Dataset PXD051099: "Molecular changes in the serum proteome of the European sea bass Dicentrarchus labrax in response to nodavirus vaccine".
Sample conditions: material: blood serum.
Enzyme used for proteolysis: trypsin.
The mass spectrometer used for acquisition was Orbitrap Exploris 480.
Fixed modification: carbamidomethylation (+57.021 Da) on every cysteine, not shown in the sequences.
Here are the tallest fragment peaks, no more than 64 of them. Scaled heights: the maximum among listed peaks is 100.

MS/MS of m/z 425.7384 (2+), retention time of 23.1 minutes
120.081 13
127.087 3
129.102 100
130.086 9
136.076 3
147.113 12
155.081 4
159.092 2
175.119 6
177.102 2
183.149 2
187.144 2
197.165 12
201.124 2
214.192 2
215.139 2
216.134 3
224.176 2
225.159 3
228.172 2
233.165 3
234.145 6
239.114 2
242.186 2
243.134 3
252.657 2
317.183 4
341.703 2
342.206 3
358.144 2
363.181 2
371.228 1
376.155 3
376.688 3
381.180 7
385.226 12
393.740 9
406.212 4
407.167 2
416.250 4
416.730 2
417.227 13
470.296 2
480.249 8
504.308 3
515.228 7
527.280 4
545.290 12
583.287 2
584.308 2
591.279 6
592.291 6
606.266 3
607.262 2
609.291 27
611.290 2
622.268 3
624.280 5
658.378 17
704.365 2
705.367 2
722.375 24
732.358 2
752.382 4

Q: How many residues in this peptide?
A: Peptide length = 7 residues.

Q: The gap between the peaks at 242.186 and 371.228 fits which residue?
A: The match is glutamate (E): gap 129.042, residue mass 129.043.

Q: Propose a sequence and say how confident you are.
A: KIEVM[+15.9949]SK
Estimated probability: 0.99

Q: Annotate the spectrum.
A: 129.102: y1-H2O, 130.086: y1-NH3, 147.113: y1, 214.192: a2, 216.134: y2-H2O, 224.176: b2-H2O, 225.159: b2-NH3, 234.145: y2, 242.186: b2, 317.183: y3-CH4SO, 358.144: internal-EVM[+15.9949]-H2O, 371.228: b3, 376.155: internal-EVM[+15.9949], 381.180: y3, 393.740: precursor-CH4SO++, 416.250: y4-CH4SO, 416.730: precursor-H2O++, 417.227: precursor-NH3++, 470.296: b4, 480.249: y4, 545.290: y5-CH4SO, 591.279: y5-H2O, 609.291: y5, 658.378: y6-CH4SO, 704.365: b6, 722.375: y6